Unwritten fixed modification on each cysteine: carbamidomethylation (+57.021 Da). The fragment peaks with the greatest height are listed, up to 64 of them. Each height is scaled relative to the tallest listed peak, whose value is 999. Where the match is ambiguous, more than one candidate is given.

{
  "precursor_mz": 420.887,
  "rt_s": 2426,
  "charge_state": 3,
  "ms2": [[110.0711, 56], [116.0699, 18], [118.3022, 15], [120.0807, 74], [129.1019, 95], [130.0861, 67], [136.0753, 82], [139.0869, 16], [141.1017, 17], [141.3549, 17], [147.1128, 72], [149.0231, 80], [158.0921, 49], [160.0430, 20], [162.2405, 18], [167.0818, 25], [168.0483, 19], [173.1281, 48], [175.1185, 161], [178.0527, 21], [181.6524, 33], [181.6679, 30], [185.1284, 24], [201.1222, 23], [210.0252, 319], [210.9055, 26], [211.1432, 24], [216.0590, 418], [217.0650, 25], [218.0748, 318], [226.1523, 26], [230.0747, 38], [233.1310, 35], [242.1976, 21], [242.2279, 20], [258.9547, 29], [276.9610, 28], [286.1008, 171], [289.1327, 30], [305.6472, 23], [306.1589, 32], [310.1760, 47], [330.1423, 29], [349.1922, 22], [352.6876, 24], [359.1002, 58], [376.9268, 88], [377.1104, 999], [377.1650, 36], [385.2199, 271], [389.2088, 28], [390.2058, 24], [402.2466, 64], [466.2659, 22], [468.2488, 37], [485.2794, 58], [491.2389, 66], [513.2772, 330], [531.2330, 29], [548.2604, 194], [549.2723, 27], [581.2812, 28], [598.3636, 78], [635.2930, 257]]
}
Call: RIDQLSGGQMR
Confidence in the match: 99%
Calculated mass: 1259.6405 Da
Explained intensity: 28%
Species: Mycobacterium tuberculosis
Order not fixed by the main ion series: R1-D3, G8-Q9
Interpreted peaks: b4 = 513.28, b3 = 385.22, y6 = 635.29, y5 = 548.26, y1 = 175.12, y4 = 491.24, a4 = 485.28, y1-NH3 = 158.09, y2 = 306.16, y2-NH3 = 289.13, int. SGGQ = 330.14, y5-NH3 = 531.23, a2 = 242.20

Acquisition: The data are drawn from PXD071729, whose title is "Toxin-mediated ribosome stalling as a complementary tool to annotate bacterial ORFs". Sample species: Mycobacterium tuberculosis H37Rv. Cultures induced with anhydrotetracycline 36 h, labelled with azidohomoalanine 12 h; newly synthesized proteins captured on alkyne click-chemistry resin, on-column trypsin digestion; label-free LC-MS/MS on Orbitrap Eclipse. Digested with trypsin. The spectra were recorded on Orbitrap Eclipse.